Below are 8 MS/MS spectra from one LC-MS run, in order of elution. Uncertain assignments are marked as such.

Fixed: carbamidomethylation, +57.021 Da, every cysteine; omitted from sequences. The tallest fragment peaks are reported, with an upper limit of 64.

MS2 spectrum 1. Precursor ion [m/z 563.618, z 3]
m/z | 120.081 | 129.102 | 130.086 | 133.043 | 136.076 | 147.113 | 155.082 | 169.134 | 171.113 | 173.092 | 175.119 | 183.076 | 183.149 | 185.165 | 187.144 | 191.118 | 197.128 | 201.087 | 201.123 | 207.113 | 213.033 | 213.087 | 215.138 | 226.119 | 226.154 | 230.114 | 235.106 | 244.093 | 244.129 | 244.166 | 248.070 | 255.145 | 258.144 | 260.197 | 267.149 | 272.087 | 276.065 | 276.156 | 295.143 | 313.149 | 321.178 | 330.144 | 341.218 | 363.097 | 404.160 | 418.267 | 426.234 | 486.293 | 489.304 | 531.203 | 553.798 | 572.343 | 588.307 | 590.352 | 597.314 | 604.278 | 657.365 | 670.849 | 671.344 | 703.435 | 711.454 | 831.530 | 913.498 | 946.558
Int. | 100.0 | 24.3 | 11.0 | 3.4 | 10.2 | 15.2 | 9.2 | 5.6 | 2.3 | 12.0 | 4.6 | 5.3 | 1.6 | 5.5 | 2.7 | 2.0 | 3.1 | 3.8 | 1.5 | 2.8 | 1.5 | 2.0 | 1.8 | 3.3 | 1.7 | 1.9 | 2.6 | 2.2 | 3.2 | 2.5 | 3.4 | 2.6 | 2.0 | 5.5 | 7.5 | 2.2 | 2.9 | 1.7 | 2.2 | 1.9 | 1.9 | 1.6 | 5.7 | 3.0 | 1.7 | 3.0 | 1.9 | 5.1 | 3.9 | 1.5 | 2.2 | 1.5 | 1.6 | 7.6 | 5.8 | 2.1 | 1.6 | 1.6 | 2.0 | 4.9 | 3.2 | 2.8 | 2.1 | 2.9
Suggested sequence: EAFFSCDKLTAGTIK selected as M+1
Match confidence: confident
Explained intensity: 75% | Order not fixed by the main ion series: E1-A2, G12-T13
Peak assignments:
147.113 → y1
260.197 → y2
418.267 → y4
489.304 → y5
590.352 → y6
703.435 → y7
831.530 → y8
946.558 → y9
553.798 → y10++
597.314 → y11++
670.849 → y12++
201.087 → b2
129.102 → y1-H2O
130.086 → y1-NH3
201.123 → y4-NH3++
572.343 → y6-H2O
588.307 → y11-H2O++
183.076 → b2-H2O
330.144 → b3-H2O
173.092 → a2
187.144 → int(LT-CO)
197.128 → int(LT-H2O)
207.113 → int(FS-CO)
215.138 → int(LT)
230.114 → int(TAG)
235.106 → int(FS)
244.129 → int(DK)
248.070 → int(SC)
267.149 → int(FF-CO)
276.065 → int(CD)
295.143 → int(FF)
363.097 → int(SCD)
404.160 → int(CDK)
120.081 → imm F
133.043 → imm C(cam)
671.344 → y12++ M+1

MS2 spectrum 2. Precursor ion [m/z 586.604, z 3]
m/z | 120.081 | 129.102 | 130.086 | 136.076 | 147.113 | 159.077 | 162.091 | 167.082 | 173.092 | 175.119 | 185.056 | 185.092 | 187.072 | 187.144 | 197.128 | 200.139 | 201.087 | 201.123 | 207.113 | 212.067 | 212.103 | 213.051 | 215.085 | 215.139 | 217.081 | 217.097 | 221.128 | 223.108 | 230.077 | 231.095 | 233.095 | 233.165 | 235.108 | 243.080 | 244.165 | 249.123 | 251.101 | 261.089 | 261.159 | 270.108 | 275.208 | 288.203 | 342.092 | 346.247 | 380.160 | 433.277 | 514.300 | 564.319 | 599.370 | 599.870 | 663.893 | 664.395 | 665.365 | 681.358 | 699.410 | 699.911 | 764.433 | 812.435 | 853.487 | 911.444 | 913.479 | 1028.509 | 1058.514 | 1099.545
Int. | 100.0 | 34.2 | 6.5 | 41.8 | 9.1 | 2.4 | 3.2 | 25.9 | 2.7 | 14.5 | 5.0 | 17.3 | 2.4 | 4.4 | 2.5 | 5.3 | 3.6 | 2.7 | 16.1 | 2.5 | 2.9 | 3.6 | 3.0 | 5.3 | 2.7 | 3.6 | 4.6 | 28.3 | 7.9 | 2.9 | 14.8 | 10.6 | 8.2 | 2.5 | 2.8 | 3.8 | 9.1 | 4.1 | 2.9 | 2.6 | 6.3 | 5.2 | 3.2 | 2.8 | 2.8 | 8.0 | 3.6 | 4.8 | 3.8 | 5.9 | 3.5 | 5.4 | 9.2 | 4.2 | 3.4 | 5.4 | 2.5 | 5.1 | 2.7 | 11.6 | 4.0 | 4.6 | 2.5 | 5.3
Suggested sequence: EMFSYADTFTMSAKK selected as M+1
Match confidence: confident
Explained intensity: 65% | Order not fixed by the main ion series: E1-M2, F3-Y5
Peak assignments:
147.113 → y1
275.208 → y2
346.247 → y3
433.277 → y4
564.319 → y5
665.365 → y6
812.435 → y7
913.479 → y8
1028.509 → y9
1099.545 → y10
261.089 → b2
129.102 → y1-H2O
130.086 → y1-NH3
243.080 → b2-H2O
233.095 → a2
380.160 → a3
159.077 → int(SA)
187.072 → int(AD)
200.139 → int(AK)
207.113 → int(FS-CO)
217.081 → int(DT)
217.097 → int(FS-H2O)
221.128 → int(TF-CO)
223.108 → int(SY-CO)
235.108 → int(FS)
249.123 → int(TF)
251.101 → int(SY)
120.081 → imm F
136.076 → imm Y

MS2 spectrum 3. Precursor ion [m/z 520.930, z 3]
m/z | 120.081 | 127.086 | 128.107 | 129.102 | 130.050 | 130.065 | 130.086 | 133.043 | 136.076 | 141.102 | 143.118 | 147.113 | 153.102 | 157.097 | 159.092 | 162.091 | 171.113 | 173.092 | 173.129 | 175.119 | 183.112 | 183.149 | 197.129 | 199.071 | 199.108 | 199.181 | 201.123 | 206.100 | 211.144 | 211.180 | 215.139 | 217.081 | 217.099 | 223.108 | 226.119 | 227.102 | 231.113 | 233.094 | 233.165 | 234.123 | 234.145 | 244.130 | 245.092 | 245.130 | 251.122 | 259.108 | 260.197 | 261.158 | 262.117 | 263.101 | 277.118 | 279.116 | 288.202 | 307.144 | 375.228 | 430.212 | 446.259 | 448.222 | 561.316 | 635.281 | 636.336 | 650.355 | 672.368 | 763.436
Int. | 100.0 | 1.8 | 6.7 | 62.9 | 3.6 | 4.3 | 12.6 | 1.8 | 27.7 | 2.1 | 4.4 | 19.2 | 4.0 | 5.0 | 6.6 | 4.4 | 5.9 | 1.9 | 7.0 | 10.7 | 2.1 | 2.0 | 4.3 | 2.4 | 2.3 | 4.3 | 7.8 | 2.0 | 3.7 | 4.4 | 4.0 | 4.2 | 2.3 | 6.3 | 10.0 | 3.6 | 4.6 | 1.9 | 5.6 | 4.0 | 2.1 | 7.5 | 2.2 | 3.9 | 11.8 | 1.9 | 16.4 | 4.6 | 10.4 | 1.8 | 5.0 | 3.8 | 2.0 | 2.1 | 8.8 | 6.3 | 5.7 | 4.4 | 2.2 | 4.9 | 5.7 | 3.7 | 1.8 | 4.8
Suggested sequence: KTMSLSEFNFDKL selected as M+1
Match confidence: likely
Peak assignments:
260.197 → y2
375.228 → y3
636.336 → y5
448.222 → b4
561.316 → b5
430.212 → b4-H2O
120.081 → imm F

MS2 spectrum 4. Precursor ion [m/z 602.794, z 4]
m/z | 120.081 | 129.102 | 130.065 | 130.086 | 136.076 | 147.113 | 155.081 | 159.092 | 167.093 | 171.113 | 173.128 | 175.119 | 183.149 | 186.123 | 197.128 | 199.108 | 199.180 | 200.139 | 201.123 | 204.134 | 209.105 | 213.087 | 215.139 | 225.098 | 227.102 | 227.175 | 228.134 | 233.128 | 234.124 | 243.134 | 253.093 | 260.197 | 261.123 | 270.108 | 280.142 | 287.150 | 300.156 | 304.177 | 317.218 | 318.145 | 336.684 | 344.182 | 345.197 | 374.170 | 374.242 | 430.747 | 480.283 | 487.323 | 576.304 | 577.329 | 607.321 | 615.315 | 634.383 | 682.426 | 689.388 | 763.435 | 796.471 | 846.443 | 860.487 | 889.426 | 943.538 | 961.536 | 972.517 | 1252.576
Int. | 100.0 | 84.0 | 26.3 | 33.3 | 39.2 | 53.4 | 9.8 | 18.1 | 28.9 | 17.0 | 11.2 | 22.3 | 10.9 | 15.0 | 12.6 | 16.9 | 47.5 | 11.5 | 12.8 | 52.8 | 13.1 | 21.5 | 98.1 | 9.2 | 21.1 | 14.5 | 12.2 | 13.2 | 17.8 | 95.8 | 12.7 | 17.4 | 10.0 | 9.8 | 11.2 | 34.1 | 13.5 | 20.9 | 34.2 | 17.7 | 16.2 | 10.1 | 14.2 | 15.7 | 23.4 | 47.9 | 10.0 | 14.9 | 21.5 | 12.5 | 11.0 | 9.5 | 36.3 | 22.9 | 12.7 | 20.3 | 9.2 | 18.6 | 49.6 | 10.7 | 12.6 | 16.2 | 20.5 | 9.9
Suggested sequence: FRWNLGDTFDHATPDGPYLGK selected as M+1
Match confidence: probable
Explained intensity: 37% | Order not fixed by the main ion series: F1-R2, W3-D7, T8-D10, H11-T13, P14-G16
Peak assignments:
147.113 → y1
204.134 → y2
317.218 → y3
480.283 → y4
577.329 → y5
846.443 → y8
304.177 → b2
889.426 → b7
1252.576 → b10
129.102 → y1-H2O
130.086 → y1-NH3
186.123 → y2-H2O
287.150 → b2-NH3
270.108 → int(PDG)
318.145 → int(GPY)
120.081 → imm F
136.076 → imm Y
159.092 → imm W

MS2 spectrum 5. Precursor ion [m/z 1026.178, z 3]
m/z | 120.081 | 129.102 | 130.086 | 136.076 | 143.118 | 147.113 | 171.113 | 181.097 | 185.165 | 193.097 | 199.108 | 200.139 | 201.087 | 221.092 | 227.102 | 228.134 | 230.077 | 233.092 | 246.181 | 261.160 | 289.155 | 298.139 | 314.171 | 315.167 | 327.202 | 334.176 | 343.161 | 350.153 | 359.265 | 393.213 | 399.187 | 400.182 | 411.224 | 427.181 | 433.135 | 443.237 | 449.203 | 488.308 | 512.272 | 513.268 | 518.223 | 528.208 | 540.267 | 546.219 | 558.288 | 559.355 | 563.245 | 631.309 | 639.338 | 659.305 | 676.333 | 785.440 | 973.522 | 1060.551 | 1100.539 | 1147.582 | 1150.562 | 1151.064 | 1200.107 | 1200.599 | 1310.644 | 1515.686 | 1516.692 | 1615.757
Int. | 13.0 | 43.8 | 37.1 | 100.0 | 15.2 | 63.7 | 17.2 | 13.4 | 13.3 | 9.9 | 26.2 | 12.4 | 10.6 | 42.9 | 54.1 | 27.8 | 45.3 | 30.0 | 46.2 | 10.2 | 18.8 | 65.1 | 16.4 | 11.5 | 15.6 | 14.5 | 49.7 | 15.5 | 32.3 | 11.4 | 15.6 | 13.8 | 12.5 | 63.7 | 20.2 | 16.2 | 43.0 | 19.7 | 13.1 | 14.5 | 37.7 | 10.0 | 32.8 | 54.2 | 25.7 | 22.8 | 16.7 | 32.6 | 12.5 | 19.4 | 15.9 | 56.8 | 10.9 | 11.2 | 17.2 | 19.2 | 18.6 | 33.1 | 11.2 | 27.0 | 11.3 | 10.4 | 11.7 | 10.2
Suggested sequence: YGIDNLVTGAGRWPTYYSSSTPEAELVK selected as M+2
Match confidence: confident
Explained intensity: 77% | Order not fixed by the main ion series: Y1-G2, T8-Y16, S20-T21, P22-A24
Peak assignments:
147.113 → y1
246.181 → y2
359.265 → y3
488.308 → y4
785.440 → y7
973.522 → y9
1060.551 → y10
1147.582 → y11
1310.644 → y12
1150.562 → y21++
1200.107 → y22++
221.092 → b2
334.176 → b3
449.203 → b4
563.245 → b5
676.333 → b6
129.102 → y1-H2O
130.086 → y1-NH3
546.219 → b5-NH3
659.305 → b6-NH3
1200.599 → b12-NH3
193.097 → a2
143.118 → int(GI-CO)
171.113 → int(GI)
181.097 → int(PT-H2O)
199.108 → int(PT)
200.139 → int(NL-CO)
201.087 → int(EA)
227.102 → int(PE)
228.134 → int(NL)
230.077 → int(DN)
298.139 → int(PEA)
314.171 → int(AEL)
327.202 → int(NLV)
343.161 → int(IDN)
399.187 → int(TPEA)
400.182 → int(GIDN)
427.181 → int(PEAE)
540.267 → int(PEAEL)
639.338 → int(PEAELV)
136.076 → imm Y
1151.064 → y21++ M+1

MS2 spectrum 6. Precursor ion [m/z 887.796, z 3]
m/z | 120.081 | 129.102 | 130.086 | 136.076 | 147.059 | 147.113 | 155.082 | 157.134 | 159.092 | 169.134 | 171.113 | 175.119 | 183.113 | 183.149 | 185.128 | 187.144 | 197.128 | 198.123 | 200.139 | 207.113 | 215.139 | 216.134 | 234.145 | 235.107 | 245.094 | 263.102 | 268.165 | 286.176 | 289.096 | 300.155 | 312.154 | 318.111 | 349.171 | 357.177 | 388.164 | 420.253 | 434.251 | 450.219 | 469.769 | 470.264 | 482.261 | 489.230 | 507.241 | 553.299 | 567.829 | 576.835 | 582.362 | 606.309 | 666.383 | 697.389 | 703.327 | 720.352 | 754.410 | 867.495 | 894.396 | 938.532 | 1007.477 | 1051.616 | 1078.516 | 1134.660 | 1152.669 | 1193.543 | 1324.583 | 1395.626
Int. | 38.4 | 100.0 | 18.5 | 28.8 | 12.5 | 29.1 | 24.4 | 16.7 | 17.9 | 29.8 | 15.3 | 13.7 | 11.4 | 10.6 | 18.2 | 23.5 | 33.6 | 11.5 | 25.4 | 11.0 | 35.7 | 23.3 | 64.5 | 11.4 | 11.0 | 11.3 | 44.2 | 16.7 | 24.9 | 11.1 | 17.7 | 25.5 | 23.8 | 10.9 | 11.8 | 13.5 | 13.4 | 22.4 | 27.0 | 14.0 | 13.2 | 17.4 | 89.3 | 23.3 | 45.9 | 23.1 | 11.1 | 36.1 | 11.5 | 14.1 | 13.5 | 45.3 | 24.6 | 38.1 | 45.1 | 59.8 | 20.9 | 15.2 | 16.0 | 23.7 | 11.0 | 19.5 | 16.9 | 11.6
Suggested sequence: not identified

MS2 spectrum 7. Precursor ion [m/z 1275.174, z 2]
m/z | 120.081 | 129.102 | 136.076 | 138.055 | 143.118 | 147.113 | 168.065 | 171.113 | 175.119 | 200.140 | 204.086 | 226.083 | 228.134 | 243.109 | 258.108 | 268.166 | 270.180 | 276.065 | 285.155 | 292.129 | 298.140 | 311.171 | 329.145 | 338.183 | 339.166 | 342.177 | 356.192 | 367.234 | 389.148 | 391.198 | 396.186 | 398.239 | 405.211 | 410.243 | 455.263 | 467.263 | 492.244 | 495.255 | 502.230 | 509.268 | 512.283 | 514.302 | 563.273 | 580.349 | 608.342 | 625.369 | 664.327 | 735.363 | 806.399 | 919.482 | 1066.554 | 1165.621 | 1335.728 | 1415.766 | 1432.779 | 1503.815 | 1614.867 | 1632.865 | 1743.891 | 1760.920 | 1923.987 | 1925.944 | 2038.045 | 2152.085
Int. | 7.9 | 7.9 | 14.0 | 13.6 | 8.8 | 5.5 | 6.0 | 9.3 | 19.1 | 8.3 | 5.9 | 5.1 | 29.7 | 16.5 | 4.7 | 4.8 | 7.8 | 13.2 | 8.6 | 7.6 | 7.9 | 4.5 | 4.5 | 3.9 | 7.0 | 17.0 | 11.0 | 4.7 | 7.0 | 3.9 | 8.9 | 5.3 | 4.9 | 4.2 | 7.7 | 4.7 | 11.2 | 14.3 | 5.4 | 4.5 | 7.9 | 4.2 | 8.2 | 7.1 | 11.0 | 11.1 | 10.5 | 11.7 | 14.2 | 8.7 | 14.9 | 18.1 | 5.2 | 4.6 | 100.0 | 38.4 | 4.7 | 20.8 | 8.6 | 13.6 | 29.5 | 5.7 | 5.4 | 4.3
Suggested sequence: GIVQNIYQEAPGIVFLAATASTER selected as M+1
Match confidence: confident
Explained intensity: 80% | Order not fixed by the main ion series: G1-I2, G12-I13, T22-E23
Peak assignments:
175.119 → y1
405.211 → y3
492.244 → y4
563.273 → y5
664.327 → y6
735.363 → y7
806.399 → y8
919.482 → y9
1066.554 → y10
1165.621 → y11
1335.728 → y13
1432.779 → y14
1503.815 → y15
1632.865 → y16
1760.920 → y17
1923.987 → y18
171.113 → b2
270.180 → b3
398.239 → b4
512.283 → b5
625.369 → b6
1415.766 → y14-NH3
1743.891 → y17-NH3
495.255 → b5-NH3
608.342 → b6-NH3
143.118 → a2
200.140 → int(VQ-CO)
228.134 → int(VQ)
243.109 → int(QN)
258.108 → int(QE)
268.166 → int(PGI)
292.129 → int(YQ)
298.140 → int(EAP)
329.145 → int(QEA)
342.177 → int(VQN)
356.192 → int(QNI)
367.234 → int(PGIV)
391.198 → int(NIY)
455.263 → int(IVQN)
514.302 → int(PGIVF)
120.081 → imm F
136.076 → imm Y

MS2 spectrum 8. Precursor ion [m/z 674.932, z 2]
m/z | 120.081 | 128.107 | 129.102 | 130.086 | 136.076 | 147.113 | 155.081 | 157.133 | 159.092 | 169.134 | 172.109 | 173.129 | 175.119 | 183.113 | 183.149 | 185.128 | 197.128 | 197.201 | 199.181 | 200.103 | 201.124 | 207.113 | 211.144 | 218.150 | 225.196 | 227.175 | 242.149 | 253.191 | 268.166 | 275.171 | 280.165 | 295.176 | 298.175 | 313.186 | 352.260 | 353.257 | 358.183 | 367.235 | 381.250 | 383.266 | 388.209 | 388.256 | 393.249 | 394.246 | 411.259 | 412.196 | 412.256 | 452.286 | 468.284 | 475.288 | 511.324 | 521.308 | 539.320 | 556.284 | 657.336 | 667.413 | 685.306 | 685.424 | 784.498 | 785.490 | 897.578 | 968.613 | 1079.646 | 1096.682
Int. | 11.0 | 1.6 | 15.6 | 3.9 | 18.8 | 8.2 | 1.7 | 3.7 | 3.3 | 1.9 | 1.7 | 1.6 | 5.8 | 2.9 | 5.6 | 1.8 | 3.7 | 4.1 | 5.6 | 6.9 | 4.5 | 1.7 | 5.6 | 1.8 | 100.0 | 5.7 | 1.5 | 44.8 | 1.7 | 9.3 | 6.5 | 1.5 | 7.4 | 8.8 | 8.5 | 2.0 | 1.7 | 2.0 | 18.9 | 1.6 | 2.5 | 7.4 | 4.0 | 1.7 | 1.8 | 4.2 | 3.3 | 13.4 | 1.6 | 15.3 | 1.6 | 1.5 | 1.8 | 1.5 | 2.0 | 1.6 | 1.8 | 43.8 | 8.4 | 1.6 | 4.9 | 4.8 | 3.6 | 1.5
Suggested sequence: (+26)-LIQALVPLSLGAK
Match confidence: probable
Explained intensity: 79% | Order not fixed by the main ion series: L1-I2, P7-L8
Peak assignments:
147.113 → y1
218.150 → y2
275.171 → y3
388.256 → y4
475.288 → y5
685.424 → y7
784.498 → y8
897.578 → y9
968.613 → y10
1096.682 → y11
253.191 → b2
381.250 → b3
452.286 → b4
129.102 → y1-H2O
130.086 → y1-NH3
201.124 → y2-NH3
667.413 → y7-H2O
1079.646 → y11-NH3
225.196 → a2
353.257 → a3
157.133 → int(AL-CO)
169.134 → int(VP-CO)
172.109 → int(QA-CO)
183.149 → int(PL-CO)
185.128 → int(AL)
197.128 → int(VP)
200.103 → int(QA)
211.144 → int(PL)
242.149 → int(IQ)
280.165 → int(PLS-H2O)
298.175 → int(PLS)
313.186 → int(IQA)
411.259 → int(PLSL)
412.256 → int(QALV)
468.284 → int(PLSLG)
539.320 → int(PLSLGA)

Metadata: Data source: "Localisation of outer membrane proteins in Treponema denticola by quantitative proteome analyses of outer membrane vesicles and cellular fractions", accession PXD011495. This sample is of Treponema denticola ATCC 35405 origin. Experimental condition: strain: ATCC 35405. Protein cleavage by trypsin. Tandem mass spectra were obtained on Q Exactive.